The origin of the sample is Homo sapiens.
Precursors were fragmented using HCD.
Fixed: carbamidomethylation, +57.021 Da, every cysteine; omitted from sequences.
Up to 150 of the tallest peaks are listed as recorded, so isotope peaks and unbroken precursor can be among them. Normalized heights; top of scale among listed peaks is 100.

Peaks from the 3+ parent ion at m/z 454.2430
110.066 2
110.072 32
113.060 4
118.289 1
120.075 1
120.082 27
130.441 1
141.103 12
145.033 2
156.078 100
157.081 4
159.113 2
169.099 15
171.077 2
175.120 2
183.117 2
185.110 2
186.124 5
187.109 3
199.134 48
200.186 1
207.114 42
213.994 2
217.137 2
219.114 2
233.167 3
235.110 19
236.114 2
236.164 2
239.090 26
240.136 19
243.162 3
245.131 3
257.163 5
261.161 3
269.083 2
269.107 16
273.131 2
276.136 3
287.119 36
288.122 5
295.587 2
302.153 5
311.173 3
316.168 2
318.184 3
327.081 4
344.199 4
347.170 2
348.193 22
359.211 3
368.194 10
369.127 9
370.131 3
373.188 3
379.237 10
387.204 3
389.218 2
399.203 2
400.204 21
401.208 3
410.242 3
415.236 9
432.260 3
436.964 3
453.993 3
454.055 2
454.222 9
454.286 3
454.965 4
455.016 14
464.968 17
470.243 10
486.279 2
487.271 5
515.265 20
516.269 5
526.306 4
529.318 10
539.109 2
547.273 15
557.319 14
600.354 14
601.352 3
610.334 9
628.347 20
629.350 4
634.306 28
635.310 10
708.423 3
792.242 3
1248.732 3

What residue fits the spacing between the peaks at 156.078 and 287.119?
Spacing 131.041 -> methionine (M), residue mass 131.040.

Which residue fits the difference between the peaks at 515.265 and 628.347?
That is a gap of 113.082, so it matches leucine or isoleucine (L/I) (residue mass 113.084).

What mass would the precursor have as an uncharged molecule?
1359.707 Da, which is the difference m/z − 1.00728 multiplied by 3.

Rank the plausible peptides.
APAAFGLVSFLMH
Certainty: confident, 99%

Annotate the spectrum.
156.078 y1, 287.119 y2, 400.204 y3, 547.273 y4, 634.306 y5, 169.099 b2, 240.136 b3, 311.173 b4, 515.265 b6, 628.347 b7, 269.107 y2-H2O, 610.334 b7-H2O, 141.103 a2, 487.271 a6, 600.354 a7, 159.113 int. VS-CO, 187.109 int. VS, 207.114 int. SF-CO, 217.137 int. LM-CO, 219.114 int. AF, 233.167 int. FL-CO, 235.110 int. SF, 245.131 int. LM, 261.161 int. FL, 276.136 int. AFG, 318.184 int. FGL, 347.170 int. AAFG, 348.193 int. SFL, 387.204 int. PAAF, 389.218 int. AFGL, 110.072 immonium H, 120.082 immonium F, 157.081 y1 iso1, 236.114 int. SF iso1, 288.122 y2 iso1, 401.208 y3 iso1, 516.269 b6 iso1, 601.352 a7 iso1, 629.350 b7 iso1, 635.310 y5 iso1